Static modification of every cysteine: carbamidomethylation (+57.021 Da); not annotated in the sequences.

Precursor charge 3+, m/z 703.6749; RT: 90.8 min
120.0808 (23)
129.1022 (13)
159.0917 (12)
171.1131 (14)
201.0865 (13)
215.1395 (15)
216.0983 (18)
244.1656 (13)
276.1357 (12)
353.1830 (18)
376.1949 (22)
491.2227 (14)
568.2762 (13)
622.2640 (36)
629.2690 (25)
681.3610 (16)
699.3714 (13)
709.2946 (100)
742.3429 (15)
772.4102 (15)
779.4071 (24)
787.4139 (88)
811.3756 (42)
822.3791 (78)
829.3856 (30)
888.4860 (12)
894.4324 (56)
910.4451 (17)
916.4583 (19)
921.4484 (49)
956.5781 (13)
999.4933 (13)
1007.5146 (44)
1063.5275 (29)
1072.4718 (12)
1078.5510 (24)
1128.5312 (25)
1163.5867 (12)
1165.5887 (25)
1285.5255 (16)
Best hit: ELQSQISDTSVVLSMDNSR
Certainty: highly likely, 90%
Precursor mass error: -1.3 ppm
Matched intensity: 36%
Bond coverage: 7 of 18
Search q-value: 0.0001
Observed mass: 2108.003 Da
Order not fixed by the main ion series: E1-I6, S7-V11, N17-R19
Ion assignments:
y3 +NSR 376.1949
y4 +D 491.2227
y5 +M 622.2640
y6 +S 709.2946
y7 +L 822.3791
y8 +V 921.4484
b6 699.3714
b3-H2O 353.1830
b5-H2O 568.2762
b6-H2O 681.3610
a2 215.1395

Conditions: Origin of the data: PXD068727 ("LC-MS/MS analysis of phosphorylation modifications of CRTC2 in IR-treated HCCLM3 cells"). Sample from Homo sapiens. Protein digestion was performed with trypsin. Peptides were fragmented with HCD and the spectra were recorded on Orbitrap Eclipse.